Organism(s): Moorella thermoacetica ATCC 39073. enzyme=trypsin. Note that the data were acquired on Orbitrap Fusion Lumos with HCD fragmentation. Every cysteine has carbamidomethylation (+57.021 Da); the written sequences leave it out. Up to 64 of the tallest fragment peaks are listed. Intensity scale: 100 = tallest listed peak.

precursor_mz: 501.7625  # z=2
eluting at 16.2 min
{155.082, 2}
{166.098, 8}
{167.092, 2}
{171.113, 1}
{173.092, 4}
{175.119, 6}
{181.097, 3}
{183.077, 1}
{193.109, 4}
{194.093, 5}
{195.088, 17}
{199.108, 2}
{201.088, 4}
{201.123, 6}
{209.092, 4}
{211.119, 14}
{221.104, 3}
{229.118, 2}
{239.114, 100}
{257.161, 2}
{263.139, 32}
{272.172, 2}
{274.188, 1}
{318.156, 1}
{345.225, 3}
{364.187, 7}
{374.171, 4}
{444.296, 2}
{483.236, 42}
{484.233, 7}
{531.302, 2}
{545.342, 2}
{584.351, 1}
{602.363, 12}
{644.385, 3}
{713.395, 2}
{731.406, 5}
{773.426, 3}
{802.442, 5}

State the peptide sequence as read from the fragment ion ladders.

The 2+ precursor ion, m/z 501.7625, has neutral mass 1001.510 Da.

Stepping through the y ions from the C-terminus, beginning from water plus a proton (19.018):
y1 175.119: +156.101 = R
y2 274.188: +99.069 = V
y3 345.225: +71.037 = A
y4 444.296: +99.071 = V
y5 545.342: +101.046 = T
y6 602.363: +57.021 = G
y7 731.406: +129.043 = E
y8 802.442: +71.036 = A
Final y -> MH+: 200.08 = tentatively A + E, order unknown

These singly charged ions give only part of the sequence: [gap 200.08]AEGTVAVR.

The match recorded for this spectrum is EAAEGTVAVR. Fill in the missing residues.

200.08 Da is EA, whose residues add up to 200.080.
Calculated mass 1001.514 Da; observed 1001.510 Da.

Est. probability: 99%
Annotated peaks:
173.09  a2
175.12  y1
183.08  b2-H2O
201.09  b2
257.16  y2-NH3
274.19  y2
345.23  y3
444.30  y4
545.34  y5
584.35  y6-H2O
602.36  y6
713.40  y7-H2O
731.41  y7
802.44  y8